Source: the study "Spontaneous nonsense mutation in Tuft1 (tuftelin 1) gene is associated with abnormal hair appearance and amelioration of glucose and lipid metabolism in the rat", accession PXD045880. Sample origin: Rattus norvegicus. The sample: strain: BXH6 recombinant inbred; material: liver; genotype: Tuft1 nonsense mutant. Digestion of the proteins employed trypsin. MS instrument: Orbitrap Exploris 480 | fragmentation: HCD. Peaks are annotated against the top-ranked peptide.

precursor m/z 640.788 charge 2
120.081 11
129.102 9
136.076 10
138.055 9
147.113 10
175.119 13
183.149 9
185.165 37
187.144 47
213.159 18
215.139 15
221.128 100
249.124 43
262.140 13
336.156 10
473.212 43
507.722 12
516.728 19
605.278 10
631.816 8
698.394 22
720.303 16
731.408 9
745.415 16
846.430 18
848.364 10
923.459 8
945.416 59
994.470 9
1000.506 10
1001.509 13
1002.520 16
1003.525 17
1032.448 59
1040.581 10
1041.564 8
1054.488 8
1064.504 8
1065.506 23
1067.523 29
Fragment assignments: y1 +K at 147.113, y2 +D at 262.140, y5 +LDD at 605.278, y6 +D at 720.303, y7 +Q at 848.364, y8 +P at 945.416, y8²⁺ at 473.212, y9 +S at 1032.448, y9²⁺ at 516.728, b2 +TF at 249.124, b3 +S at 336.156, y1-H2O at 129.102, y9-H2O²⁺ at 507.722, a2 at 221.128, immonium F at 120.081
Possible sequences:
#1 TFSPQDLDDDK (very strong, 99%)
Chemical formula: C54H81N13O23 | Intensity explained: 52%